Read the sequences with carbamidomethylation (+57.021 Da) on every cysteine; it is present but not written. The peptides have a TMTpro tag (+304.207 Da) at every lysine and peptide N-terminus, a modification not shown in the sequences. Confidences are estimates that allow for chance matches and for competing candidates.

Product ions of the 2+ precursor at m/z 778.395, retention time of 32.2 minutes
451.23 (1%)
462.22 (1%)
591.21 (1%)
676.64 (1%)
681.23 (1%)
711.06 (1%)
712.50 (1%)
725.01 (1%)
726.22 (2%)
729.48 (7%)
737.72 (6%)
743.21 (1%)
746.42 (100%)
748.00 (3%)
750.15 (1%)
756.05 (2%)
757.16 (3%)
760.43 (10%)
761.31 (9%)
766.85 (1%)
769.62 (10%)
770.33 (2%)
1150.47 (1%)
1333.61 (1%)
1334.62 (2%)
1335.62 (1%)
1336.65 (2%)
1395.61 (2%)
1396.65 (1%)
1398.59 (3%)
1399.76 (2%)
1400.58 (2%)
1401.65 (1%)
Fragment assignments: 769.62 p-H2O++
Candidate sequences:
1) TNATNNM[+15.9949]NLSR (probable)
Modified residues: oxidation on M7; Molecular formula: C55[13C]7H107N19[15N]2O23S; Bonds covered: 0 of 10; Stretches of unproven order: T1-R11

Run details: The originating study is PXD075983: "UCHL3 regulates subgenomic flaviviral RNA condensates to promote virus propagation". The biological material was derived from Homo sapiens. Conditions of this sample: strain: HEK293; material: streptavidin pulldown of cell lysate; extract: biotinylated proteins (BASU proximity labelling, streptavidin enrichment); mixed conditions: ZIKV sfRNA-BoxB or control RNA motif, Zika virus or mock infection. Proteolysis was carried out with trypsin. Instrument used: Q Exactive HF. Fragmentation used: CID. MS2 resolution: low (0.5 m/z tolerance).